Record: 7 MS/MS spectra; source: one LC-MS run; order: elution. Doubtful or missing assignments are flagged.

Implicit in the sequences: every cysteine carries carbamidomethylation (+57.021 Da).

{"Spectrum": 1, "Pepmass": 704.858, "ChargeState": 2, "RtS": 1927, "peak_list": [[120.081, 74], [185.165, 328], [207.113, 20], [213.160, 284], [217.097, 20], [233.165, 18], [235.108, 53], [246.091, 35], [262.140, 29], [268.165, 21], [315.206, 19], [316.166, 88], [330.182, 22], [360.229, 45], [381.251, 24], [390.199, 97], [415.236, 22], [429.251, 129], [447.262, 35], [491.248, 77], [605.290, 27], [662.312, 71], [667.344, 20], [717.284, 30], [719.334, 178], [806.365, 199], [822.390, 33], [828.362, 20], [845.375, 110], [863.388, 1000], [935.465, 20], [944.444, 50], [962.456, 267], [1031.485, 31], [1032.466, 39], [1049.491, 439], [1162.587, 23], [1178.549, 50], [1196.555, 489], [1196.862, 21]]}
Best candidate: VIFSVGSGGNTGADK
Confidence: 99%
Peak labels:
262.140	y_2
390.199	y_4
491.248	y_5
605.290	y_6
662.312	y_7
719.334	y_8
806.365	y_9
863.388	y_10
962.456	y_11
1049.491	y_12
1196.555	y_13
213.160	b_2
360.229	b_3
447.262	b_4
845.375	y_10-H2O
944.444	y_11-H2O
1031.485	y_12-H2O
1032.466	y_12-NH3
1178.549	y_13-H2O
429.251	b_4-H2O
185.165	a_2
207.113	internal-FS-CO
217.097	internal-FS-H2O
235.108	internal-FS
120.081	immonium F

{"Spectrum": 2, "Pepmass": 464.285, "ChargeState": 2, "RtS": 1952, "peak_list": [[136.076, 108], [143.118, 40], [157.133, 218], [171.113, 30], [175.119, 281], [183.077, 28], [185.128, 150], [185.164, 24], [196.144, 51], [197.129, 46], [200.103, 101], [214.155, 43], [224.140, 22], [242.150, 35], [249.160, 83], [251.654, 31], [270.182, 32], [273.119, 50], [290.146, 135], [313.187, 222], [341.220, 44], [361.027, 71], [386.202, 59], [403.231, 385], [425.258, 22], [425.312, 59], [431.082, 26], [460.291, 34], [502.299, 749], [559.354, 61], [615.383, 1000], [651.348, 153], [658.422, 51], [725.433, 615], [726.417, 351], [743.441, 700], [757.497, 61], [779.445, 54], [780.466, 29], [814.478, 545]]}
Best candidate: LAQLVIDR
Confidence: 99%
Peak labels:
175.119	y_1
290.146	y_2
403.231	y_3
502.299	y_4
251.654	y_4++
615.383	y_5
743.441	y_6
814.478	y_7
185.128	b_2
313.187	b_3
273.119	y_2-NH3
386.202	y_3-NH3
725.433	y_6-H2O
726.417	y_6-NH3
157.133	a_2
200.103	internal-AQ
214.155	internal-QL-CO
242.150	internal-QL
341.220	internal-QLV

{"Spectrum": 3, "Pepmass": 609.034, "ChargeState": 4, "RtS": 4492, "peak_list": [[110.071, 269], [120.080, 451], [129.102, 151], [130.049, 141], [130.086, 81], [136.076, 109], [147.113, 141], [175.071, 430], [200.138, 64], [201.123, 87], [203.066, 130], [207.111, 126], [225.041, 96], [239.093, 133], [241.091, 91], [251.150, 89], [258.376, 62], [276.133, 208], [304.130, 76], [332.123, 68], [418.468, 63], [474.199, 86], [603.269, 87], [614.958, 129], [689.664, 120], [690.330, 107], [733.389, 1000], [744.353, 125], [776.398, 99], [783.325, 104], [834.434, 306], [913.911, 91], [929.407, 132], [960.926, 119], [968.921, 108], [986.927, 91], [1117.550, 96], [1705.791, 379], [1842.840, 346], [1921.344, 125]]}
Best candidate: DSFQIHYDINDNHTPFDNIK
Confidence: 90%
Peak labels:
147.113	y_1
733.389	y_6
834.434	y_7
1705.791	y_14
1842.840	y_15
614.958	y_15+++
744.353	y_18+++
203.066	b_2
129.102	y_1-H2O
130.086	y_1-NH3
332.123	b_3-H2O
175.071	a_2
251.150	internal-IH
276.133	internal-FQ
474.199	internal-PFDN
110.071	immonium H
120.080	immonium F
136.076	immonium Y

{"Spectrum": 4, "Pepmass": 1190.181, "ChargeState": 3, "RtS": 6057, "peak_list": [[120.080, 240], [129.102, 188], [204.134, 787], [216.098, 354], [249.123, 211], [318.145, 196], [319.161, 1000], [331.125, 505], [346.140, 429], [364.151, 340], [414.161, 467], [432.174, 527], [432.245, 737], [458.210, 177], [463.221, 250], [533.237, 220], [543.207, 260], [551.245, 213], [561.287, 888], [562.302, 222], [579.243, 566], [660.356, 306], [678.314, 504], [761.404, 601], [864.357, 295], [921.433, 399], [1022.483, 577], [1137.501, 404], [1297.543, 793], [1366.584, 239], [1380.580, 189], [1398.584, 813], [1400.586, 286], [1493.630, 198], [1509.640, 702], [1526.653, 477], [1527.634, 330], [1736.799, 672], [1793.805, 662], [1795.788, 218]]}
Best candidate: SQDTFVPSICYNESM(ox)GPIQTCDTCTVEIDGK
Confidence: 99%
Peak labels:
204.134	y_2
319.161	y_3
432.245	y_4
561.287	y_5
660.356	y_6
761.404	y_7
921.433	y_8
1022.483	y_9
1137.501	y_10
1297.543	y_11
1398.584	y_12
1526.653	y_13
1736.799	y_15
1793.805	y_16
216.098	b_2
331.125	b_3
432.174	b_4
579.243	b_5
678.314	b_6
129.102	y_1-H2O
1380.580	y_12-H2O
1509.640	y_13-NH3
414.161	b_4-H2O
551.245	a_5
249.123	internal-TF
346.140	internal-DTF-H2O
364.151	internal-DTF
458.210	internal-PSIC
463.221	internal-DTFV
120.080	immonium F

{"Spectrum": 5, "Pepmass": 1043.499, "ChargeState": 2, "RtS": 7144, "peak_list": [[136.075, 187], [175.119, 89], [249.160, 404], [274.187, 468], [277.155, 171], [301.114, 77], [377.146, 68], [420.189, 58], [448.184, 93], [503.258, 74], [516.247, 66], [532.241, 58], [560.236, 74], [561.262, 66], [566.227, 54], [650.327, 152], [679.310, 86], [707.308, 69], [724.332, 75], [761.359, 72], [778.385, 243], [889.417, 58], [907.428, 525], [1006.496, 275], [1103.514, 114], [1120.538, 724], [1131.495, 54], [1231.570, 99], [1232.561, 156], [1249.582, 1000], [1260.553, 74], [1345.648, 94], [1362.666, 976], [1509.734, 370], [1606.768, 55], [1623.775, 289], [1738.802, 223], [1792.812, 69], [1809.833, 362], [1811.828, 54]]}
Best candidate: YIADNFLENVEQFNDVR
Confidence: 99%
Peak labels:
175.119	y_1
274.187	y_2
503.258	y_4
650.327	y_5
778.385	y_6
907.428	y_7
1006.496	y_8
1120.538	y_9
1249.582	y_10
1362.666	y_11
1509.734	y_12
1623.775	y_13
1738.802	y_14
1809.833	y_15
277.155	b_2
724.332	b_6
761.359	y_6-NH3
889.417	y_7-H2O
1103.514	y_9-NH3
1231.570	y_10-H2O
1232.561	y_10-NH3
1345.648	y_11-NH3
1792.812	y_15-NH3
560.236	b_5-NH3
707.308	b_6-NH3
249.160	a_2
301.114	internal-ADN
377.146	internal-DNF
448.184	internal-ADNF
136.075	immonium Y

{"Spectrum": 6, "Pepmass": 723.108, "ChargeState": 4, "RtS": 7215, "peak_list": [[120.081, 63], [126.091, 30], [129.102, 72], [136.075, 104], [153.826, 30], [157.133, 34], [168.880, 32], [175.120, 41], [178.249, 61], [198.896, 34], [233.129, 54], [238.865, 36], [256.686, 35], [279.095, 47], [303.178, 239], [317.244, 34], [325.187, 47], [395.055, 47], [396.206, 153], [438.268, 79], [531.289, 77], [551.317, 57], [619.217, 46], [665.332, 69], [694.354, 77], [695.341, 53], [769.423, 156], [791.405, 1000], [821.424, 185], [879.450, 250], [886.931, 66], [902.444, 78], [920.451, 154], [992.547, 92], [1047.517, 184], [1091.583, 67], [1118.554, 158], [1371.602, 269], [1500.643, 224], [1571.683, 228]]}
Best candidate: KNGEFHEVEWDEALNVIADNFTAIK
Confidence: 60%
Peak labels:
992.547	y_9
1371.602	b_11
1500.643	b_12
1571.683	b_13
129.102	y_1-H2O
396.206	y_7-NH3++
120.081	immonium F

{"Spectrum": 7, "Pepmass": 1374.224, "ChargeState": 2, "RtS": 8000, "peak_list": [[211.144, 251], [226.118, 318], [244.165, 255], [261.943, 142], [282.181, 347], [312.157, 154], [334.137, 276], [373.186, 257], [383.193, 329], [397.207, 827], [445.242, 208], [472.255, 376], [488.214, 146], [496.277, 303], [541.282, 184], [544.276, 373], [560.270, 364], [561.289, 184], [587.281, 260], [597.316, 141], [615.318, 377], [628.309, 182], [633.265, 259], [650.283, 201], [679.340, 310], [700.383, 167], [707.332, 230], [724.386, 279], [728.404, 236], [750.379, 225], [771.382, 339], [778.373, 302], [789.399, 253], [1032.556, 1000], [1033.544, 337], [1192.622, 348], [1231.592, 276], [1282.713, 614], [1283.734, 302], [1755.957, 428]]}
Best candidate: YPLADFALTPDVAIIDPQFVMSVPK
Confidence: 90%
Peak labels:
244.165	y_2
1032.556	y_9
1755.957	y_16
445.242	b_4
560.270	b_5
707.332	b_6
778.373	b_7
544.276	y_5-NH3
679.340	a_6
750.379	a_7
282.181	internal-PLA
312.157	internal-PDV
334.137	internal-ADF
373.186	internal-PQF
383.193	internal-PDVA
397.207	internal-PLAD
472.255	internal-PQFV
488.214	internal-DPQF
496.277	internal-PDVAI

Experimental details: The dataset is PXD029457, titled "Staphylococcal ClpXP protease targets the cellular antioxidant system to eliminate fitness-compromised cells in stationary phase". The specimen is from Staphylococcus aureus. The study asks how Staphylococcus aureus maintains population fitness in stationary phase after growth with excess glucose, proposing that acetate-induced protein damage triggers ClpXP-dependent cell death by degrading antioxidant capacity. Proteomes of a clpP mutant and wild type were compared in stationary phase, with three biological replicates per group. The proteins had been digested by trypsin. The spectra were recorded on Orbitrap Fusion Lumos.